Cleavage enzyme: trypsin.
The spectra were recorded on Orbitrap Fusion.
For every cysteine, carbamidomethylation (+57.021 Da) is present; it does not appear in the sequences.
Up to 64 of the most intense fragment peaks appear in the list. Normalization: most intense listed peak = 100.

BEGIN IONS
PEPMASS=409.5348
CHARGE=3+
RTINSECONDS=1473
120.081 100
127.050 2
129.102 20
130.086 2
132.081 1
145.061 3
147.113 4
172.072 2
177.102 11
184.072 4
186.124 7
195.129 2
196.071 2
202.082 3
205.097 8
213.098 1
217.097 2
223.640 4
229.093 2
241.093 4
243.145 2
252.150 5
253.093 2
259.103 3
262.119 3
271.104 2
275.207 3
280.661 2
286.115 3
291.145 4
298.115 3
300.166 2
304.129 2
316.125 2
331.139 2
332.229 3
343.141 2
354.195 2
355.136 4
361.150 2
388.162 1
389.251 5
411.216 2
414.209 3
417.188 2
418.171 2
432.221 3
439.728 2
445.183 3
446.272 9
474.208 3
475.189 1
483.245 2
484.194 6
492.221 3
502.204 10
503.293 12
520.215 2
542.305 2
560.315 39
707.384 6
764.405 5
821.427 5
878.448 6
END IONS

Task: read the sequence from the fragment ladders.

The 3+ precursor at m/z 409.5348 corresponds to a neutral mass of 1225.583 Da.

y fragments, read from the C-terminus, starting with one water and one proton (19.018):
y1 147.113: +128.095 = K
y2 275.207: +128.094 = K
y3 332.229: +57.022 = G
y4 389.251: +57.022 = G
y5 446.272: +57.021 = G
y6 503.293: +57.021 = G
y7 560.315: +57.022 = G
y8 707.384: +147.069 = F
y9 764.405: +57.021 = G
y10 821.427: +57.022 = G
y11 878.448: +57.021 = G
What remains between the final y ion and the whole peptide (MH+)? 348.14 = a gap that this step does not resolve

b ions in order from the N-terminus, measured from a proton (1.007):
b2 205.097: +204.090 = perhaps F + G (order unknown)
b3 262.119: +57.022 = G
b ion 520.215: +258.096 = perhaps E + E

Across the two ladders, b 262.119 to the complement of y 878.448: 87.03 = S

Reading, N- to C-terminus: {204.090}GSGGGFGGGGGKK (unresolved stretches are given as masses).

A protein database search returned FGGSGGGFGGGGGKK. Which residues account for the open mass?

FG weighs 204.090, for the gap of 204.090.
Calculated mass 1225.584 Da; observed 1225.583 Da.

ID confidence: 0.99
Explained peaks:
ion	m/z
F immonium	120.081
int. GS-H2O	127.050
y1-H2O	129.102
y1-NH3	130.086
int. GS	145.061
y1	147.113
int. GGG	172.072
a2	177.102
int. GGS-H2O	184.072
int. GK	186.124
y4(2+)	195.129
int. GGS	202.082
b2	205.097
y5(2+)	223.640
int. GGGG	229.093
int. GGK	243.145
y6(2+)	252.150
int. GGSG	259.103
b3	262.119
y2	275.207
y7(2+)	280.661
int. GGGK	300.166
b4-H2O	331.139
y3	332.229
y8(2+)	354.195
b5-H2O	388.162
y4	389.251
y10(2+)	411.216
y11(2+)	439.728
b6-H2O	445.183
y5	446.272
y12(2+)	483.245
a7	492.221
b7-H2O	502.204
y6	503.293
b7	520.215
y7	560.315
y8	707.384
y9	764.405
y10	821.427
y11	878.448